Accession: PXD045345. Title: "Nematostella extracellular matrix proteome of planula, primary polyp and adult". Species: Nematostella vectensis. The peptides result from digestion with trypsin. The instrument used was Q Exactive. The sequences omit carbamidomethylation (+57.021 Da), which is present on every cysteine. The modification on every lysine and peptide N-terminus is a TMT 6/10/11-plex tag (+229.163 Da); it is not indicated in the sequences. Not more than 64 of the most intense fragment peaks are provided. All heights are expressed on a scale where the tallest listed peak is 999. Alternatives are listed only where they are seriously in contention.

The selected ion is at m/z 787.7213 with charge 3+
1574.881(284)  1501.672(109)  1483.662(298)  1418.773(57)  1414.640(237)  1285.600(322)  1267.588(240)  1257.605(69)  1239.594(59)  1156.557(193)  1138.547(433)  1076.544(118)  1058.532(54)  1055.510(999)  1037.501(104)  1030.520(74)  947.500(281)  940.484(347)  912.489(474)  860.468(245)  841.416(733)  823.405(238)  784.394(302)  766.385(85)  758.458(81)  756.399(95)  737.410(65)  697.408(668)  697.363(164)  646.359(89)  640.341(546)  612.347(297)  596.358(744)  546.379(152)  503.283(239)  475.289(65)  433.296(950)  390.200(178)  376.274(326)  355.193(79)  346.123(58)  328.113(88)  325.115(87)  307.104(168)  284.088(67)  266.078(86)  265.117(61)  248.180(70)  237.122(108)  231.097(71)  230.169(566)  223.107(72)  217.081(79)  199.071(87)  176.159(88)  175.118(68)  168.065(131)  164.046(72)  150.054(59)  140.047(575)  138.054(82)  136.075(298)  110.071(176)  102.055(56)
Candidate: CLHGSGVDTEESYTYGK (very strong, 99%)
Modified residues: only the fixed ones; Precursor error: +2.6 ppm; Intensity explained: 82%; Bonds covered: 16 of 16; Source protein: Group XV phospholipase A2 (NEMVEDRAFT_v1g192479, A7SQQ2); Organism: Nematostella vectensis; Residues whose order the peaks leave open: none
Peak identities: 376.274 is y1, 433.296 is y2, 596.358 is y3, 697.408 is y4, 860.468 is y5, 947.500 is y6, 1076.544 is y7, 390.200 is b1, 503.283 is b2, 640.341 is b3, 697.363 is b4, 784.394 is b5, 841.416 is b6, 940.484 is b7, 1055.510 is b8, 1156.557 is b9, 1285.600 is b10, 1414.640 is b11, 1501.672 is b12, 1058.532 is y7-18, 766.385 is b5-18, 823.405 is b6-18, 1037.501 is b8-18, 1138.547 is b9-18, 1267.588 is b10-18, 1483.662 is b12-18, 475.289 is a2, 612.347 is a3, 756.399 is a5, 912.489 is a7, 1257.605 is a10, 199.071 is internal DT-18, 217.081 is internal DT, 231.097 is internal TE, 237.122 is internal YT-28, 265.117 is internal YT, 328.113 is internal DTE-18, 346.123 is internal DTE, 102.055 is imm(E), 110.071 is imm(H), 136.075 is imm(Y), 230.169 is whole tag